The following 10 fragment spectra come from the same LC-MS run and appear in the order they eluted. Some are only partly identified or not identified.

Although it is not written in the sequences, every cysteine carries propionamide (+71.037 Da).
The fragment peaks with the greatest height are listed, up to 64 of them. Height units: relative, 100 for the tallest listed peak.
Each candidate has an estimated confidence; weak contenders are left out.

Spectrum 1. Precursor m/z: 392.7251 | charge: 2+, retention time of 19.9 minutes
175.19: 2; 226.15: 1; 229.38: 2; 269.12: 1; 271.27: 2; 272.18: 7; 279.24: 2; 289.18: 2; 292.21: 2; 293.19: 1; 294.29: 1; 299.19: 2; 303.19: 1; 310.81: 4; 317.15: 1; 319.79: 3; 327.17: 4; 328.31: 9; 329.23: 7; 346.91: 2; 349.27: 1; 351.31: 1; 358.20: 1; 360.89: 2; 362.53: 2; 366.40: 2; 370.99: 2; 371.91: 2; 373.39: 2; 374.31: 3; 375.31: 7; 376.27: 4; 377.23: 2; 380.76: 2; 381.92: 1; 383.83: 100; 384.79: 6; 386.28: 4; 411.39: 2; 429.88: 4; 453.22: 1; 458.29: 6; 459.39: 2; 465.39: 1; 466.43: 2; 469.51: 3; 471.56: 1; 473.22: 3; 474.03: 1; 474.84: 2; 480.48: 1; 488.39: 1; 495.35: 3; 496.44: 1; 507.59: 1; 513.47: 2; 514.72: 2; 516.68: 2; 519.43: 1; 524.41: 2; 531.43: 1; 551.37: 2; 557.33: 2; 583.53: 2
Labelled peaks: nothing assigned
Possible identities: unassigned

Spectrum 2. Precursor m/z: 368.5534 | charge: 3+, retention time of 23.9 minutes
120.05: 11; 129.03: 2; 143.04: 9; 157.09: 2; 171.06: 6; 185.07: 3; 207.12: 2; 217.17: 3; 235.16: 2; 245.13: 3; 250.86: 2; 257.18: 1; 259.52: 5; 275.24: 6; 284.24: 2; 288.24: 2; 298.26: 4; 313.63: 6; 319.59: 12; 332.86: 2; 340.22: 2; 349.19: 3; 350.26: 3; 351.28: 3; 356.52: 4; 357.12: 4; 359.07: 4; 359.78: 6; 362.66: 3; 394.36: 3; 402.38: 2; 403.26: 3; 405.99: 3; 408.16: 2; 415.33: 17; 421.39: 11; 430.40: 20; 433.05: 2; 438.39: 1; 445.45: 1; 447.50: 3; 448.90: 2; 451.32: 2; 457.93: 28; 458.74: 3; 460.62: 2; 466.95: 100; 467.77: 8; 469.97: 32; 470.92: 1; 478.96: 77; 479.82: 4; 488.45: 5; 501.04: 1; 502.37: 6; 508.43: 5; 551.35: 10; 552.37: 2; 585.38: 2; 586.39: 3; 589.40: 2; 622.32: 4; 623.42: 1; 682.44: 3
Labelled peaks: nothing assigned
Possible identities: unassigned

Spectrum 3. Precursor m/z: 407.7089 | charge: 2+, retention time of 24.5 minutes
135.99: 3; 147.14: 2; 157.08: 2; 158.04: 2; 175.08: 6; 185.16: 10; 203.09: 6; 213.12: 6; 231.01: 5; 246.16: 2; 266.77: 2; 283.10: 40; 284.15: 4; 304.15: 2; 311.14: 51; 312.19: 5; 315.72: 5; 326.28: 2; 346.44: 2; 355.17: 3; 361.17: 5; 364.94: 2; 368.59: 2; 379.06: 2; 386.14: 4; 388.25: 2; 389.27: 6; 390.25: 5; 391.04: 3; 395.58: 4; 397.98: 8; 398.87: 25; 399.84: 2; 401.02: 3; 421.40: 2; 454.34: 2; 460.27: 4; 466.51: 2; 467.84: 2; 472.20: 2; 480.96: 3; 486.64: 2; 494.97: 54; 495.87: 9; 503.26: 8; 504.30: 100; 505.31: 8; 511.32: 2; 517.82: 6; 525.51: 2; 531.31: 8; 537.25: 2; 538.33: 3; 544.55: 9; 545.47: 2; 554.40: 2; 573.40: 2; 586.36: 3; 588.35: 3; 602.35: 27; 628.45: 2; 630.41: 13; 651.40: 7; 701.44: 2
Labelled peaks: nothing assigned
Possible identities: not identified

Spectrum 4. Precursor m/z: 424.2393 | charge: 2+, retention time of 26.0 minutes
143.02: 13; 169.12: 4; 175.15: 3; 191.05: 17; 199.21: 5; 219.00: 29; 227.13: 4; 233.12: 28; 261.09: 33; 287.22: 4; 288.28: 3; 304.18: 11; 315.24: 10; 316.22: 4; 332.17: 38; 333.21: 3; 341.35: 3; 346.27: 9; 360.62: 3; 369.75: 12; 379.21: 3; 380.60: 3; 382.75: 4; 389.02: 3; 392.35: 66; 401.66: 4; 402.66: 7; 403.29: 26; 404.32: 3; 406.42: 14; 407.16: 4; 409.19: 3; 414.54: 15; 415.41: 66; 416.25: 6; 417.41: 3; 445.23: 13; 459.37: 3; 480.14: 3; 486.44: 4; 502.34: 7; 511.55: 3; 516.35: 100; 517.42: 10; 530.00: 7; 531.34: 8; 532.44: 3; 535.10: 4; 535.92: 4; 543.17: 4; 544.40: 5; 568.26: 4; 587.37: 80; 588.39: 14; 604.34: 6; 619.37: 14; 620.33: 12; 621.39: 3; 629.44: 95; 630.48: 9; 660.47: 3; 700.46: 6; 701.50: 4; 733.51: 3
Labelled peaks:
m/z 175.15: y1
m/z 233.12: a2
m/z 261.09: b2
m/z 287.22: y2-NH3
m/z 304.18: y2 or a3
m/z 332.17: b3
m/z 403.29: y3
m/z 404.32: y3 13C
m/z 415.41: precursor-H2O^2
m/z 445.23: b4
m/z 516.35: y4
m/z 517.42: y4 13C
m/z 544.40: b5
m/z 587.37: y5
m/z 588.39: y5 13C
m/z 700.46: y6
Possible identities:
#1 M[+15.9949]LAIVER, probability 95%

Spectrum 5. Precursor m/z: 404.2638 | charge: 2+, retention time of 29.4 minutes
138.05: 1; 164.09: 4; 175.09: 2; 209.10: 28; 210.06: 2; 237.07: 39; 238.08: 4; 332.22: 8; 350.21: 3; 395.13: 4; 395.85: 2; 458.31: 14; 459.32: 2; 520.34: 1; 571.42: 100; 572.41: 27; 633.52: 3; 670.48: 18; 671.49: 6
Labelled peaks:
m/z 175.09: y1
m/z 209.10: a2
m/z 237.07: b2
m/z 332.22: b3-H2O
m/z 350.21: b3
m/z 458.31: y4
m/z 459.32: y4 13C
m/z 520.34: b5
m/z 571.42: y5
m/z 572.41: y5 13C
m/z 633.52: b6
m/z 670.48: y6
m/z 671.49: y6 13C
Possible identities:
#1 HVLGLIR, probability 90%

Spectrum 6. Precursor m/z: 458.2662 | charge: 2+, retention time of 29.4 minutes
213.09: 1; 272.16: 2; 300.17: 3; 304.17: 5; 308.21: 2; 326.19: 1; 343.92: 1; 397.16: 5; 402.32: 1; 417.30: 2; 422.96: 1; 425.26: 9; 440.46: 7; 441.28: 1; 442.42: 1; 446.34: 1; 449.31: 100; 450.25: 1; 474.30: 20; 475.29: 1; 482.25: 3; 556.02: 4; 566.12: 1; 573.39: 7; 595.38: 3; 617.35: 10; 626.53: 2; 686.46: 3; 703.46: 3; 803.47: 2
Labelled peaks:
m/z 304.17: y2
m/z 417.30: y3
m/z 425.26: b4-NH3
m/z 449.31: precursor-H2O^2
m/z 474.30: y4
m/z 475.29: y4 13C
m/z 482.25: b5-NH3
m/z 573.39: y5
m/z 595.38: b6-NH3
m/z 686.46: y6
Possible identities:
#1 QTIVGLER, probability 95%

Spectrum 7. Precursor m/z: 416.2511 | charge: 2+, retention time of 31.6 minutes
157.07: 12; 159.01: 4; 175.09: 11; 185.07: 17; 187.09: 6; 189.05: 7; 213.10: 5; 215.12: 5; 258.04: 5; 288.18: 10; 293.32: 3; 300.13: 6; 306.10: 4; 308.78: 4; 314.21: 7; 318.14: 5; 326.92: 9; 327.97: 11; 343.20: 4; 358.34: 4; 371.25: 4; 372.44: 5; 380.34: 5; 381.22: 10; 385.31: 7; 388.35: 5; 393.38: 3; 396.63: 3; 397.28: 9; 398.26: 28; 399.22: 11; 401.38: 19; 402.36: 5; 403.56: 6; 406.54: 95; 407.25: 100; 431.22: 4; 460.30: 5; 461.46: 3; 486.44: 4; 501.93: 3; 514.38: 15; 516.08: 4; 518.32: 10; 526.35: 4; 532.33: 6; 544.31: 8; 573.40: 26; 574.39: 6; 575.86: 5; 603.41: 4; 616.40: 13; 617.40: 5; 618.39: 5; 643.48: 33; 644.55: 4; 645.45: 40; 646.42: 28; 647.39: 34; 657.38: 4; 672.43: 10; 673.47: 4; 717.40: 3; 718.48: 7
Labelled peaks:
m/z 157.07: y1-H2O
m/z 175.09: y1
m/z 187.09: a2
m/z 215.12: b2
m/z 288.18: y2 or a3
m/z 401.38: y3
m/z 402.36: y3 13C
m/z 407.25: precursor-H2O^2
m/z 431.22: b4
m/z 526.35: b5-H2O
m/z 544.31: b5
m/z 657.38: b6
Possible identities:
#1 TLTDLLR, probability 55%
#2 TLSELIR, probability 10%
Another sequence also explains some of the peaks.

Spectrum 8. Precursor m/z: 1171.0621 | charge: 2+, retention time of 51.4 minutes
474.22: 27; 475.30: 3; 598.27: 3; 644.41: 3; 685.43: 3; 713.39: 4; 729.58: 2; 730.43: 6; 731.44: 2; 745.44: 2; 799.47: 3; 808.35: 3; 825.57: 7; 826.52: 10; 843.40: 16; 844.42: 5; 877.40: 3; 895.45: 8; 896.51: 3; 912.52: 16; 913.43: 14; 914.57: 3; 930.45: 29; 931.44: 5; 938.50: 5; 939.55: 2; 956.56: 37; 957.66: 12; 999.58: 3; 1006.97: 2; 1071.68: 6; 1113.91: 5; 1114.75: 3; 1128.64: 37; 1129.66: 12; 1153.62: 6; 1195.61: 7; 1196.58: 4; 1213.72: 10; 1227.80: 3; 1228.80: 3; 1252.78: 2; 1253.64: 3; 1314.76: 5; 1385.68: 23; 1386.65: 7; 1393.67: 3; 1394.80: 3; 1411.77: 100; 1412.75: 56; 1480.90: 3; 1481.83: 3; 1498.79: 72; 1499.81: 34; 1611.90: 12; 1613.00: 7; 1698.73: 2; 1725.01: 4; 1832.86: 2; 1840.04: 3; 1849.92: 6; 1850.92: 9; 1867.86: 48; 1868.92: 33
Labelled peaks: nothing assigned
Possible identities: unknown

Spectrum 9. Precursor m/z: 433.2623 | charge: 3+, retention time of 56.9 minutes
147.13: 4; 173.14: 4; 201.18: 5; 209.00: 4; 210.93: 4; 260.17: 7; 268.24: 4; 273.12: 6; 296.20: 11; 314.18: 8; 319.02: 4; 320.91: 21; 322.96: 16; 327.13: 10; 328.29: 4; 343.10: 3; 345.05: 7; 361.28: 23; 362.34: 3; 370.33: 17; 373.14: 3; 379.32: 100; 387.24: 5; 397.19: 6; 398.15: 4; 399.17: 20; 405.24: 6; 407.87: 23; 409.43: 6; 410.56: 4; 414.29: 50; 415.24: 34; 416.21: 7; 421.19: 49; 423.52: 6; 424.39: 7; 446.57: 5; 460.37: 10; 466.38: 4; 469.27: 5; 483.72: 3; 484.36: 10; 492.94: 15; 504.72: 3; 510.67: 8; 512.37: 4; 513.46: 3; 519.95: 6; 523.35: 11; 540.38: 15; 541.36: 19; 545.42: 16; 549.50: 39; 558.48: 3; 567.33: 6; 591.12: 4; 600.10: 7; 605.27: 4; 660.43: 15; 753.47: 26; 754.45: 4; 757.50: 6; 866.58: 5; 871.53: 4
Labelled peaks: nothing assigned
Possible identities: no peptide assigned

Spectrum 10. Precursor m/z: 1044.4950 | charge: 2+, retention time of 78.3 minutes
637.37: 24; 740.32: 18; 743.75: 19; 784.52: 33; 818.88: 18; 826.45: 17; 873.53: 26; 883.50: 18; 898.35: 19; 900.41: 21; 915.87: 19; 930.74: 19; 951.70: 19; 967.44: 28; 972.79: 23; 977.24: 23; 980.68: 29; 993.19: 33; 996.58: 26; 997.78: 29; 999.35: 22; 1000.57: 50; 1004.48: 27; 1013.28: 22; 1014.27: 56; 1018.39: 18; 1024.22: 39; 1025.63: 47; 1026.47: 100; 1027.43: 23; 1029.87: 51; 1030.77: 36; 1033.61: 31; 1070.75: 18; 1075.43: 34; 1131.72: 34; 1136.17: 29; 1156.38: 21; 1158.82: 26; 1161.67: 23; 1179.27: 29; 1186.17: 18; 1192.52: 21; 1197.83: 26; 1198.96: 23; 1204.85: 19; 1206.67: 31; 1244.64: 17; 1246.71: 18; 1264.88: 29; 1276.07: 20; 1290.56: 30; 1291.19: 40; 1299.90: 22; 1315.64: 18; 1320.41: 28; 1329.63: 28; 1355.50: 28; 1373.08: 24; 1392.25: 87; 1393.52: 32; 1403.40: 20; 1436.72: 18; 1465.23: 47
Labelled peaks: nothing assigned
Possible identities: none found

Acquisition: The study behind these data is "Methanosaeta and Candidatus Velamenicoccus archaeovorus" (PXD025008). The sample: run type: fraction series; organism: Methanosaeta and Candidatus Velamenicoccus archaeovorus (enrichment culture); material: cells; medium: methanogenic medium with limonene as carbon source; extract: 10 000 S pellet (10kS cells); fraction: gel slice 10. Proteins were proteolysed with trypsin. Setup: LTQ Orbitrap Velos, CID. Low-resolution MS/MS; allow 0.5 m/z on fragment masses.